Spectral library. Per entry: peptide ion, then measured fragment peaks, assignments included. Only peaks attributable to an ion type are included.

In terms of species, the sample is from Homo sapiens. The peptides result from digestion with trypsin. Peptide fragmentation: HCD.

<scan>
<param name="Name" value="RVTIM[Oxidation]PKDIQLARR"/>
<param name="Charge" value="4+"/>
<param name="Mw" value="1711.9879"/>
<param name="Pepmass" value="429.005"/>
<productMz>101.071 112.087 120.081 157.108 158.092 173.128 175.119 201.123 226.155 256.176 329.229 339.214 341.182 357.224 366.224 378.745 385.231 402.257 413.005 413.255 436.259 442.314 470.309 479.266 491.794 498.314 500.307 515.340 540.321 548.833 553.345 617.345 626.374 650.395 739.452 854.484</productMz>
<i>8 16 15 8 9 8 83 14 22 10 9 10 8 62 24 62 14 8 61 53 59 52 100 7 9 18 38 7 15 98 21 13 11 5 6 12</i>
<ion>"imm(Q)" "imm(R-NH3)" "b2-NH3 2+" "y1-H2O" "y1-NH3" "int. VT-CO" "y1" "int. VT" "int. PK" "b2" "a3" "b3-H2O" "int. PKD" "b3" "y9 3+" "y6 2+" "y3-NH3" "y3" "precursor-CH4SO 4+" "precursor-CH4SO 4+ 13C" "y7 2+" "a4" "b4" "b8 2+" "y8-NH3 2+" "y4-NH3" "y8 2+" "y4" "y9-NH3 2+" "y9 2+" "b5-CH4SO" "b5" "y5-NH3" "b6-CH4SO" "y6-NH3" "y7-NH3"</ion>
</scan>
Confidence: 0.99